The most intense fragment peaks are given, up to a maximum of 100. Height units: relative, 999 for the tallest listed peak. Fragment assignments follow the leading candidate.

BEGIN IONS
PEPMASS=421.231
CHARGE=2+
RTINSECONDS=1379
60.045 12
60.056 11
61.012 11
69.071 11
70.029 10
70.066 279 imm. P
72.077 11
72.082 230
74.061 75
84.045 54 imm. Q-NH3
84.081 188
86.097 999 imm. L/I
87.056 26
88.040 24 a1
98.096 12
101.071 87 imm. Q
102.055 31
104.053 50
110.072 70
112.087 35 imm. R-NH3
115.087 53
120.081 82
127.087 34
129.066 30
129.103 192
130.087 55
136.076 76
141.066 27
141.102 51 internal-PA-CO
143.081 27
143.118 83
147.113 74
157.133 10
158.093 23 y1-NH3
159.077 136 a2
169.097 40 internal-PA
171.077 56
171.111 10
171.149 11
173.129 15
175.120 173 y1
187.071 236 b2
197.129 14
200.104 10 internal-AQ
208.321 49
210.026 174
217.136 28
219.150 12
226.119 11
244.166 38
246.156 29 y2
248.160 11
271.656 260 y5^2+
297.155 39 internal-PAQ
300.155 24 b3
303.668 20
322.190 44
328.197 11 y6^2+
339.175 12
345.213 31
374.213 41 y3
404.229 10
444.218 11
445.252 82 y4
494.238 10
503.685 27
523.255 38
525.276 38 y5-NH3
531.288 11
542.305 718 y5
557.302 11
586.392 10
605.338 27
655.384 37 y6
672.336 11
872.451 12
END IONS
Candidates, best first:
1. DALPAQAR - 0.99
Matched intensity: 61%
Backbone bonds with an ion: 6 of 7
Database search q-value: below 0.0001
Residues whose order the peaks leave open: D1-A2

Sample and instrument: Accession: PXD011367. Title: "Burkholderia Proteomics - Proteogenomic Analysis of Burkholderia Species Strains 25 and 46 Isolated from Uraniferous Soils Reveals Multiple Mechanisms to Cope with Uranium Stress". Species of origin: Burkholderia sp. H5.7(2011). Recorded for this sample: strain: SRS-46; genome: SAMN08567954; material: cells; treatment: uranyl nitrate; dose: 1000 µM uranium; time: 1 day; medium: 4 M medium with 0.04% yeast extract. Proteolytic enzyme: trypsin. Measurements were performed with Q Exactive as the instrument.